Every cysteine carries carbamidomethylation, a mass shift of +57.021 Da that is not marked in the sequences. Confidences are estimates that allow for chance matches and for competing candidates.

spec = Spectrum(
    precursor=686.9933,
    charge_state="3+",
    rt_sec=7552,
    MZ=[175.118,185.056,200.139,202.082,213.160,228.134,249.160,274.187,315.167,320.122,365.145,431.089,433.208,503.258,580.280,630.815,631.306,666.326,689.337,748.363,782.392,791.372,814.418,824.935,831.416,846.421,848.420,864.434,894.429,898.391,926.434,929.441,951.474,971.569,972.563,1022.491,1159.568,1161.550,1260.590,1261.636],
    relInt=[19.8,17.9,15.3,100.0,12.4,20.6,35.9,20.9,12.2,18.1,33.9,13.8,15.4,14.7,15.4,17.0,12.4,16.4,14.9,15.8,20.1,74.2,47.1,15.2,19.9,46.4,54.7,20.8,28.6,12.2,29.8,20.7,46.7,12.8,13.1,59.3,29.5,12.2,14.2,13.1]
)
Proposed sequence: SNYISYATHASWQFEVR
How sure: 0.99
PTMs: none; Precursor error: -0.7 ppm; Share of listed intensity explained: 54%; Bond coverage: 11 of 16; Protein match: Ferredoxin oxidoreductase alpha subunit (forA1, O67254); Organism: Aquifex aeolicus; Observed mass: 2057.958 Da; Residues the ladder does not order: S1-N2, S5-Y6, W12-E15
What each peak is:
175.118 y1
185.056 b2-NH3
202.082 b2
274.187 y2
365.145 b3
580.280 y9(2+)
630.815 y10(2+)
666.326 y11(2+)
791.372 y13(2+)
846.421 y6-H2O
864.434 y6
929.441 y15(2+)
951.474 y7
1022.491 y8
1159.568 y9
1260.590 y10

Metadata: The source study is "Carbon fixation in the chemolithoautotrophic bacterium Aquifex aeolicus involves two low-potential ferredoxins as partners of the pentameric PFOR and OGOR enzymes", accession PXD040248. Species: Aquifex aeolicus. The sample: strain: VF5; material: cells; medium: SME mineral medium with H2/CO2 and thiosulfate; time: late exponential phase; extract: soluble fraction. The peptides come from proteins digested with trypsin. Note that the data were acquired on Q Exactive with HCD fragmentation.